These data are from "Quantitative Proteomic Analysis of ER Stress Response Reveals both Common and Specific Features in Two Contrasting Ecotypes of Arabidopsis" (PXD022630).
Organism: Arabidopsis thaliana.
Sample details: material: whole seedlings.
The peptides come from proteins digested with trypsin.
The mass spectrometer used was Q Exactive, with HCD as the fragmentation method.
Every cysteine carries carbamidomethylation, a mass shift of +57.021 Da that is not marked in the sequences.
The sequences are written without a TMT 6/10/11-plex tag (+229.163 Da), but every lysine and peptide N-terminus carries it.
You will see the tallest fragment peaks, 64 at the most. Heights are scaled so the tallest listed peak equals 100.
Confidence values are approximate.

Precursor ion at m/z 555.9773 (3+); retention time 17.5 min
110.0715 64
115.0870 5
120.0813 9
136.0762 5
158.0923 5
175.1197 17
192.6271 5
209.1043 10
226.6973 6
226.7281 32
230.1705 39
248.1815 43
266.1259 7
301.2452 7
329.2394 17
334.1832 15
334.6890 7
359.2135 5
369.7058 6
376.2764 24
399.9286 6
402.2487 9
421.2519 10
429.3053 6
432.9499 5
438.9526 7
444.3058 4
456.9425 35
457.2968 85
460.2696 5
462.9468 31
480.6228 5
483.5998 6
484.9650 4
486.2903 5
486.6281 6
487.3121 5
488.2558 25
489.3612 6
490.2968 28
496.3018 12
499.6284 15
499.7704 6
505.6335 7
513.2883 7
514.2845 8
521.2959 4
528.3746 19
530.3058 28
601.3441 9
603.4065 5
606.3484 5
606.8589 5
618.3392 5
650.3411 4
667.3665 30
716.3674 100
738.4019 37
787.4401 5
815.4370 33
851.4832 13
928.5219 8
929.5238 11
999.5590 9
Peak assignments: 110.07 = imm. H; 158.09 = y1-NH3; 175.12 = y1; 209.10 = AH internal; 230.17 = cleaved tag; 266.13 = HQ internal; 334.18 = y5^2; 334.69 = y5^2 isotope; 359.21 = b1; 369.71 = y6^2; 402.25 = y3; 421.25 = VLAH internal; 488.26 = b2; 530.31 = y4; 601.34 = b3; 650.34 = y5-NH3; 667.37 = y5; 716.37 = b4; 738.40 = y6; 787.44 = a5; 815.44 = b5; 851.48 = y7; 928.52 = b6; 999.56 = b7
Interpretation: EEIDVLAHQQVR
Confidence in the match: probable
Also possible: none
Chemical formula: C69[13C]4H121N20[15N]O23 | Calculated monoisotopic mass: 1664.9049 Da | Precursor mass error: +3.1 ppm | Share of listed intensity explained: 49% | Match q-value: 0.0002 | Precursor neutral mass: 1664.910 Da